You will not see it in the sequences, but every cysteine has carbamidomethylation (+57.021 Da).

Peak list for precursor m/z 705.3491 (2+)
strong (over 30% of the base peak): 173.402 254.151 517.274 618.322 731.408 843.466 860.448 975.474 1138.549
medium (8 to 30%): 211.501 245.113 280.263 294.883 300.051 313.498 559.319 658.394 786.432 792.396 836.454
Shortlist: {"ATVYDEITGGVER": "99%"}
Calculated mass: 1408.6834 Da; Precursor error: +0.2 ppm; Matched intensity: 54%; Bond coverage: 6 of 12; Protein: Energy-dependent translational throttle protein EttA (ettA, A0A0D8FU70); Species: Ferrimicrobium acidiphilum; Measured neutral mass: 1408.684 Da; Order not fixed by the main ion series: A1-V3, G9-R13
Fragment matches: 1138.549 is y10, 975.474 is y9, 618.322 is y6, 254.151 is b3-H2O, 517.274 is y5, 860.448 is y8, 731.408 is y7

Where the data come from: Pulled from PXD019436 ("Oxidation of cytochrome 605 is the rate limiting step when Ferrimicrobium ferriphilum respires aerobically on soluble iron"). Sample species: Ferrimicrobium acidiphilum DSM 19497. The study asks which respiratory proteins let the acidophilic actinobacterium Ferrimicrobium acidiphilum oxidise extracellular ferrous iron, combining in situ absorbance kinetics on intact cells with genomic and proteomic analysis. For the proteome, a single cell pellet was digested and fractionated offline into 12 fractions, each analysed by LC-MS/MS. Sample conditions: strain: DSM 19497; material: cells. The sample was digested using trypsin. Precursors were fragmented using HCD; instrument: Orbitrap Fusion.